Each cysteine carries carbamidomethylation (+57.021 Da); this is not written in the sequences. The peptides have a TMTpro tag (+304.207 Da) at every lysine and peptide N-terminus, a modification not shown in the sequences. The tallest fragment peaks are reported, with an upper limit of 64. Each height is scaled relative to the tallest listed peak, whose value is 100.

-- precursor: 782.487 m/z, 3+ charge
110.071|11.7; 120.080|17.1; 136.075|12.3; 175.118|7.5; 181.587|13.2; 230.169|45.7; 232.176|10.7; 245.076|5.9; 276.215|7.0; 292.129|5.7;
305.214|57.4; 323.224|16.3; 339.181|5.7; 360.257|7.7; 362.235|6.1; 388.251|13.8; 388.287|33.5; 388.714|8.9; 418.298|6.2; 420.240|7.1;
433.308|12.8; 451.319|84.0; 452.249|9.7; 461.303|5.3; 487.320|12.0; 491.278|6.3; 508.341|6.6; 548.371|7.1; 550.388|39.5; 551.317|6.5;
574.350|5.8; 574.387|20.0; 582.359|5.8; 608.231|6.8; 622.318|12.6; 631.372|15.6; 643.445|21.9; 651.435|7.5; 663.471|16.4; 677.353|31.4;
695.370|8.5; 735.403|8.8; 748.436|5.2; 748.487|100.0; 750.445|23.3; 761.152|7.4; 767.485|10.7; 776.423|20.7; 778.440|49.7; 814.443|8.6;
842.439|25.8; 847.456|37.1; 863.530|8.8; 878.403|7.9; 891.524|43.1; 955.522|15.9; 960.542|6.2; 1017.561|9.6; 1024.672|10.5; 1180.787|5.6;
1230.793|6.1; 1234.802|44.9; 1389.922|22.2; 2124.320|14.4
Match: M[Oxidation]VSGFIPLKPTVK
P(correct): 99%
Chemical formula: C91[13C]21H188N18[15N]6O26S | Calculated mass: 2344.4374 Da | Explained intensity: 49% | Cleavages seen: 10 of 12
Fragment annotation: F immonium 120.080, SGF internal 292.129, tag ion 305.214, y1-H2O 433.308, y1 451.319, b1 452.249, b2-CH4SO 487.320, y2 550.388, b2 551.317, b3-CH4SO 574.350, b4-CH4SO 631.372, PLK internal 643.445, y3 651.435, b4 695.370, y4 748.487, prec-CH4SO+++ 761.152, b5-CH4SO 778.440, a5 814.443, b5 842.439, b6-CH4SO 891.524, b6 955.522, y5 1180.787

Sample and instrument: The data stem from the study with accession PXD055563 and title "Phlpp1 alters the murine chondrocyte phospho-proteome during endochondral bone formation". The specimen is from Mus musculus. Experimental condition: material: chondrocytes; extract: total protein (unenriched); fraction: 02. Proteins were cut into peptides with trypsin. Acquisition was done on Orbitrap Fusion Lumos.